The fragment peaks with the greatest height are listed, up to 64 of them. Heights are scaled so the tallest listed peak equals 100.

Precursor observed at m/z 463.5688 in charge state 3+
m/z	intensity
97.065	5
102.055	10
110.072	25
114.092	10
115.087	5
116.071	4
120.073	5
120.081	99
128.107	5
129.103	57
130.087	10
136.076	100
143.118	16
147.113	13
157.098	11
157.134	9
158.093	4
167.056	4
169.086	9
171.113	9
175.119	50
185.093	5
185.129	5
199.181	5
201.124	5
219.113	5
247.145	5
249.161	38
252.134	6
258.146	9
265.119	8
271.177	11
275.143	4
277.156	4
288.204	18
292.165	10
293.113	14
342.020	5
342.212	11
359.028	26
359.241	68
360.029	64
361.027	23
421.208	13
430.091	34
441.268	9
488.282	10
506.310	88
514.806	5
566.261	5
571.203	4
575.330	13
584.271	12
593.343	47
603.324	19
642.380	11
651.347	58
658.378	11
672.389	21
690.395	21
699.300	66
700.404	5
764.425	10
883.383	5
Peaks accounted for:
ion	m/z
imm. E	102.055
imm. F	120.081
imm. Y	136.076
internal PS-CO	157.098
internal AI-CO	157.134
y(1)-NH3	158.093
y(1)	175.119
internal PS	185.093
internal AI	185.129
internal FA	219.113
internal YE-CO	265.119
y(2)-NH3	271.177
b(2)-NH3	275.143
y(2)	288.204
b(2)	292.165
internal YE	293.113
y(3)-NH3	342.212
y(3)	359.241
b(3)	421.208
y(4)	506.310
b(4)-H2O	566.261
internal YEYD	571.203
y(5)-H2O	575.330
b(4)	584.271
y(5)	593.343
y(6)-H2O	672.389
y(6)	690.395
b(5)	699.300
b(7)	883.383
Best hit: KYEYDPSFAIR, probability 0.90
Mods: none | Monoisotopic mass: 1387.6772 Da | Precursor mass error: +5.3 ppm | Explained intensity: 58% | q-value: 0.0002

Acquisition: The sample was sourced from Mus musculus. Whole brain lysate pretreated with GDP or GTPγS; anti-Gαo or control IgG crosslinked-bead IP; short SDS-PAGE gel plug, in-gel trypsin digestion; nanoACQUITY UPLC C18, Q Exactive Plus DDA HCD. Sample details: material: whole brain lysate immunoprecipitate; treatment: anti-Gαo IP, GTPγS; dose: 100 µM nucleotide; extract: gel plug in-gel tryptic digest. Cleaved with trypsin. The instrument used was Q Exactive Plus.